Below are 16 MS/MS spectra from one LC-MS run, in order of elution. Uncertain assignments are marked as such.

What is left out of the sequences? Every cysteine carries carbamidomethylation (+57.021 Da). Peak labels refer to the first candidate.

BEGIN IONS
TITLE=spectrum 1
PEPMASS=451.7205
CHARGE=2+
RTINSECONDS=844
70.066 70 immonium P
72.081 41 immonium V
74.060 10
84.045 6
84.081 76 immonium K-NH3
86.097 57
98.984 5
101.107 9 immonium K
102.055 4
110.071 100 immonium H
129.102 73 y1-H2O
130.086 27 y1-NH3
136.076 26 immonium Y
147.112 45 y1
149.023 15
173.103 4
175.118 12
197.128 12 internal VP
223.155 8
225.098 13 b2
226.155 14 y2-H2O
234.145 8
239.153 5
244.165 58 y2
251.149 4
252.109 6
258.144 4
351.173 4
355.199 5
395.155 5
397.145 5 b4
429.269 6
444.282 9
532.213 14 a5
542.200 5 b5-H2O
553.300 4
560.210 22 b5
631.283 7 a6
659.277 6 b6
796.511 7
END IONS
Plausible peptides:
#1 HSN(deam)GYVPK [strong]

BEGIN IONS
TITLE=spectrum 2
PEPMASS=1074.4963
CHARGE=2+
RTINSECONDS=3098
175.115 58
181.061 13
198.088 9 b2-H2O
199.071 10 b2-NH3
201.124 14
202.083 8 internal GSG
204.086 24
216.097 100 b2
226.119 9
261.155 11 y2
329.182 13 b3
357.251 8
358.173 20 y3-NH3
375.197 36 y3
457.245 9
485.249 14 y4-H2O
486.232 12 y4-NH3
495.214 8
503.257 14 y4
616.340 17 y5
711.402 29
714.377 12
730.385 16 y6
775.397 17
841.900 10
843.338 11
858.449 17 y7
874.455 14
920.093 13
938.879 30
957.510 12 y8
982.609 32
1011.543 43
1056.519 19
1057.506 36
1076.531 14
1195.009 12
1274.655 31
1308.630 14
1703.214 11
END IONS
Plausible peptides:
#1 SQIEN(deam)GSGNSSEVQNLQNNK [moderate]
#2 SQIENGSGN(deam)SSEVQNLQNNK [very weak]
#3 SQIENGSGNSSEVQNLQNNK via the M+1 peak [very weak]
Either deamidation, or the instrument picked a heavier isotope.

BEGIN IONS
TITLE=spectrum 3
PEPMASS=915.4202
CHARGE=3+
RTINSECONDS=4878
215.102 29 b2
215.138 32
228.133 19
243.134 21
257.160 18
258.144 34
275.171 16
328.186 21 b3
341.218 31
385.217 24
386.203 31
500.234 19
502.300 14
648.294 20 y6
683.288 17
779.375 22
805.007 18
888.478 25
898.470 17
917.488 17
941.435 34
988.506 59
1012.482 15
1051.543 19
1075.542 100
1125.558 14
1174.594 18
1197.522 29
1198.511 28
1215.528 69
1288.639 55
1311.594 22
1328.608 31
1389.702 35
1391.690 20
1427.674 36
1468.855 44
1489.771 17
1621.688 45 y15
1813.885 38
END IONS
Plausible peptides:
#1 DVIIHSTYGHPPDDGTEYVGN(deam)NNTK [very weak]
#2 DVIIHSTYGHPPDDGTEYVGNN(deam)NTK [very weak]
#3 DVIIHSTYGHPPDDGTEYVGNNN(deam)TK [very weak]
The fragments leave the site open.

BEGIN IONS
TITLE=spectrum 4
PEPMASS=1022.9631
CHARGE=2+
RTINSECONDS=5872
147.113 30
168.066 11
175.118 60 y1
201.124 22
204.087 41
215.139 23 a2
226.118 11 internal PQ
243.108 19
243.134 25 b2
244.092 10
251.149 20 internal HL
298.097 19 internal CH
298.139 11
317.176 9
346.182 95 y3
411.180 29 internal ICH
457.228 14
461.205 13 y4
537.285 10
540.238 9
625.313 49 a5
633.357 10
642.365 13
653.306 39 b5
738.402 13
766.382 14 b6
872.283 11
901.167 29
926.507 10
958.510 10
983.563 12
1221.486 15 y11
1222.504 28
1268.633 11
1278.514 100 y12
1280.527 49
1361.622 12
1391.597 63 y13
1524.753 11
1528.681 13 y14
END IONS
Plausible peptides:
#1 LEICHLGPQSMGEMDGNR via the M+1 peak [strong]

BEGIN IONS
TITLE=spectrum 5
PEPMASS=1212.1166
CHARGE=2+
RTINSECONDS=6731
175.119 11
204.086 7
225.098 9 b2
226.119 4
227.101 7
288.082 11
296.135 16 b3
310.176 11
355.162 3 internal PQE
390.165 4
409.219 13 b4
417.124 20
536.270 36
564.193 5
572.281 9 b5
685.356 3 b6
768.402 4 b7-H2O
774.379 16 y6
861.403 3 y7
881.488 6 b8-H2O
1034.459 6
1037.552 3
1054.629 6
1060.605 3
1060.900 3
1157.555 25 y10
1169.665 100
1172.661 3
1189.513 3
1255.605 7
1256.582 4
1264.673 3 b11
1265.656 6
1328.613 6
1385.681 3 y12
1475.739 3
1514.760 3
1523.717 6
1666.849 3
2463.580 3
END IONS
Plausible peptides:
#1 SHALYLTIHLDPQASPQECLK via the M+2 peak [strong]

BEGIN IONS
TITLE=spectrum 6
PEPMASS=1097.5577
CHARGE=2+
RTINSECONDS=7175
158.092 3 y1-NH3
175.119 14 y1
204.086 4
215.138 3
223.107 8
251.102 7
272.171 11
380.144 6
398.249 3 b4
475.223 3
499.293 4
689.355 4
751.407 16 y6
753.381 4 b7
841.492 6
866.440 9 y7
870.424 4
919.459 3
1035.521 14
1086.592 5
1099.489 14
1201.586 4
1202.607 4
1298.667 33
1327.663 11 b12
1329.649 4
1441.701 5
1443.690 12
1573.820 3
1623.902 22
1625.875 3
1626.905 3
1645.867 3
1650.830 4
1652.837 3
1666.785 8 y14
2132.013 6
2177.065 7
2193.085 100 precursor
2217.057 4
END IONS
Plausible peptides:
#1 AAVREPELFAQDDQSFLTR via the M+1 peak [strong]

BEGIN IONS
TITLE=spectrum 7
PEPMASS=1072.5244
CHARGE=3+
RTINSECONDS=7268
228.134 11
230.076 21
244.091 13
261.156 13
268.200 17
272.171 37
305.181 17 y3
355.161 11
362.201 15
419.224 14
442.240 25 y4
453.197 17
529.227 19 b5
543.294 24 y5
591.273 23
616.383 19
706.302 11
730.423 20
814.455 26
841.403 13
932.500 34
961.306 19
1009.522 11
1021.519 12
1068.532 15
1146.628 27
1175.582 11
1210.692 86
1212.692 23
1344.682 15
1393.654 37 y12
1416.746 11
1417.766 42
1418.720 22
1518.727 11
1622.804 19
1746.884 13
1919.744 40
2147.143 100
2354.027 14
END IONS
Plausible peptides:
#1 AVDNEPVYNQTHINLITDEQTYLTHGTK via the M+1 peak [very weak]
#2 AVDNEPVYNQTHIN(deam)LITDEQTYLTHGTK [very weak]
#3 AVDNEPVYN(deam)QTHINLITDEQTYLTHGTK [very weak]
Either deamidation, or the instrument picked a heavier isotope.

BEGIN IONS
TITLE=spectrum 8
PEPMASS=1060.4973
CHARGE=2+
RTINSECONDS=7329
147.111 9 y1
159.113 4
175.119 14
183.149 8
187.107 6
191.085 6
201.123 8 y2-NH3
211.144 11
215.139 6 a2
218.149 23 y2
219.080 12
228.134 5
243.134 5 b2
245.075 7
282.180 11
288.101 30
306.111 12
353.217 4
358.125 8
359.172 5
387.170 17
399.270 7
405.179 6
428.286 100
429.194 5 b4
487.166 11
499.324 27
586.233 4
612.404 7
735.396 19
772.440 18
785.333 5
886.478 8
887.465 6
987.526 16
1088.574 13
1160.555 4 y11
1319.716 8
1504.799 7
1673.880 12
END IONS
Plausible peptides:
#1 LEADLAAM(ox)QADLEEAANEAK via the M+1 peak [moderate]

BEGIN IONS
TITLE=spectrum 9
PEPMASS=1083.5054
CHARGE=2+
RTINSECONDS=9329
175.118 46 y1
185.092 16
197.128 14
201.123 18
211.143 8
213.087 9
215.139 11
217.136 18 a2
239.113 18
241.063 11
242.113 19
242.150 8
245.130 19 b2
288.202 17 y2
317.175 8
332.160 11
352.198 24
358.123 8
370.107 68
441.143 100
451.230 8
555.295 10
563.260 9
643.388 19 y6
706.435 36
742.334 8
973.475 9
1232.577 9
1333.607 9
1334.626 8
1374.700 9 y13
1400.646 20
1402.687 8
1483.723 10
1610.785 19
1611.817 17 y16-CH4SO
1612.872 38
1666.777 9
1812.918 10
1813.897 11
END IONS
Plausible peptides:
#1 MLMDPM(ox)GGIVMTN(deam)DGNAILR [weak]
#2 MLM(ox)DPMGGIVMTN(deam)DGNAILR [very weak]
The fragments leave the site open.

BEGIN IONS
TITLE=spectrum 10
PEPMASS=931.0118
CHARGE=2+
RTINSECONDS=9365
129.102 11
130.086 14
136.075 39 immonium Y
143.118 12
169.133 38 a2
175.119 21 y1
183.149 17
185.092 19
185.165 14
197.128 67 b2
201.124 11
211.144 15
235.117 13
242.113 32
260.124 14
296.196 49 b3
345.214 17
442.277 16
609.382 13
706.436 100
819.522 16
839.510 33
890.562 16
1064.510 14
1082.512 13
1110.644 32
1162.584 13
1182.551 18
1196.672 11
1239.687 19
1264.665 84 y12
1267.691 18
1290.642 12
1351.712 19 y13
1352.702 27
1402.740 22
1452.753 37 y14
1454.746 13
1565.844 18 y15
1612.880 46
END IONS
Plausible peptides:
#1 PVVITSPIYGSMTGIIGR [strong]

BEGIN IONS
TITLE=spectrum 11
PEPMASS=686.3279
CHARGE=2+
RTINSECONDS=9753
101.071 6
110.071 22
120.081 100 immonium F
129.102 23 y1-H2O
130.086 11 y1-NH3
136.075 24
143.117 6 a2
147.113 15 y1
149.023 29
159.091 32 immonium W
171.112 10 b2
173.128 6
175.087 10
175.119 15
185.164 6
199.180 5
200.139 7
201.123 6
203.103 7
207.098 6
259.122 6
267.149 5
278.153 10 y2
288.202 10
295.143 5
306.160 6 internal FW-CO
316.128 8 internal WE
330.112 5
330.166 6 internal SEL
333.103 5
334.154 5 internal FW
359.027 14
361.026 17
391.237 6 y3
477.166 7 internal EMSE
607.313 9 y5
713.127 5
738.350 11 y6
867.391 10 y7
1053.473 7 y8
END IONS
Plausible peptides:
#1 IGFWEMSELMK via the M+1 peak [very strong]

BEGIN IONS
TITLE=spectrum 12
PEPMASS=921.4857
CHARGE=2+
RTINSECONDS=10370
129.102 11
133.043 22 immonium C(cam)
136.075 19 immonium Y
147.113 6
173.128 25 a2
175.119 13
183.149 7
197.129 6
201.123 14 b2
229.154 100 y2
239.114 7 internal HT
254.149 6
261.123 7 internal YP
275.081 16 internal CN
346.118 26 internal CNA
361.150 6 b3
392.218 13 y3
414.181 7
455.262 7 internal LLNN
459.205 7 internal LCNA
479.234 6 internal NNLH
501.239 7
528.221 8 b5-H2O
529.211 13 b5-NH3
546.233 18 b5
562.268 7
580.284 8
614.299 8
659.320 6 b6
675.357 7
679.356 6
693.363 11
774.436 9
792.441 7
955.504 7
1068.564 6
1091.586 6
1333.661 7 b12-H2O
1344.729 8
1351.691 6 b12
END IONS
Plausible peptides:
#1 SLCNALLNNLHTVYPL [strong]

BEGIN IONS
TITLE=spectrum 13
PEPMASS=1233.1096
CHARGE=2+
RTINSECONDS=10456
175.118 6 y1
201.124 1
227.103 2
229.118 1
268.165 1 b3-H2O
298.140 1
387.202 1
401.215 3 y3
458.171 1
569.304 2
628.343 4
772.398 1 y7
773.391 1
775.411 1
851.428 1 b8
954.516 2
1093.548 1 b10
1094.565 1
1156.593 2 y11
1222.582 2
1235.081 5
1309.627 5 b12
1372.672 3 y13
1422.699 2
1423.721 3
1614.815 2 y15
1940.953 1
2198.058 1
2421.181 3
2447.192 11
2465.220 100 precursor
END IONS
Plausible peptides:
#1 VSVFAPVELESEALAETAAQPER plus a sodium ion in place of a proton (+21.982 Da), site not determined [weak]

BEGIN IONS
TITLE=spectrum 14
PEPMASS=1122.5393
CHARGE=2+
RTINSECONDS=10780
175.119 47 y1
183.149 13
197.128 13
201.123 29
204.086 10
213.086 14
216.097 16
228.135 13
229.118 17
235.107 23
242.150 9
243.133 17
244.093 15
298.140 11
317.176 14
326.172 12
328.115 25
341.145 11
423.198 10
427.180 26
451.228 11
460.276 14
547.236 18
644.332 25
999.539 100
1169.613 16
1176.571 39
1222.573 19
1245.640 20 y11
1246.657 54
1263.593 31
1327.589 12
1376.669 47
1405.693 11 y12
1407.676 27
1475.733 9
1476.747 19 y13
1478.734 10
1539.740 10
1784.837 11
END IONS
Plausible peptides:
#1 FAGDLDFACPTLNFAEQVAR via the M+2 peak [weak]

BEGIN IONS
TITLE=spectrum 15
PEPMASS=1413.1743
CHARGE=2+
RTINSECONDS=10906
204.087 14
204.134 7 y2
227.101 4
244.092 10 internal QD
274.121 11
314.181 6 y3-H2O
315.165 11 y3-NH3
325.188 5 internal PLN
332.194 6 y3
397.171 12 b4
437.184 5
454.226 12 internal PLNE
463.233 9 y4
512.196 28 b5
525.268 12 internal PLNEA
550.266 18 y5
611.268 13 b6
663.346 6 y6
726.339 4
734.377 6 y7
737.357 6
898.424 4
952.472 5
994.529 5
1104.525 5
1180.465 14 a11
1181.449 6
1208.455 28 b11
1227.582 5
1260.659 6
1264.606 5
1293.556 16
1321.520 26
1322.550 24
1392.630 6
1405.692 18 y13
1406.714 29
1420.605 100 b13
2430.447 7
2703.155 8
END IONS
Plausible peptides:
#1 LN(-nh3)GEDVCGQDHLVPLNEAFALSMQGK [very weak]

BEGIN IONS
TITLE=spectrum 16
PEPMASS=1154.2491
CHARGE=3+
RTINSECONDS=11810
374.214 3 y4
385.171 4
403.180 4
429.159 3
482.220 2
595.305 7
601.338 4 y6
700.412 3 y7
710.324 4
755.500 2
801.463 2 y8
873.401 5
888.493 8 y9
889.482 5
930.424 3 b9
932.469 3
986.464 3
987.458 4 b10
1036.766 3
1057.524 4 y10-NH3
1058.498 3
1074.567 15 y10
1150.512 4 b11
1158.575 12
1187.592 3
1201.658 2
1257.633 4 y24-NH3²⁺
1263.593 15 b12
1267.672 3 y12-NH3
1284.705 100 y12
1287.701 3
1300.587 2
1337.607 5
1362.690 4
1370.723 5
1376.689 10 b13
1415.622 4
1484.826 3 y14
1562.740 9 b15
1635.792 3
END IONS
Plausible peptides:
#1 FSVDASSVHGYIIGELGEN(deam)SIPLWSTVNIAGAR [moderate]
#2 FSVDASSVHGYIIGELGENSIPLWSTVNIAGAR via the M+1 peak [very weak]
Either deamidation, or the instrument picked a heavier isotope.

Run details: Source organism: Schistosoma mansoni. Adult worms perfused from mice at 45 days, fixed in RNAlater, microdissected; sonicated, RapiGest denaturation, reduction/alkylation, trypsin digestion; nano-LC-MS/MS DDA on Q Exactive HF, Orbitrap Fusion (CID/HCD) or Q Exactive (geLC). The digestion used trypsin.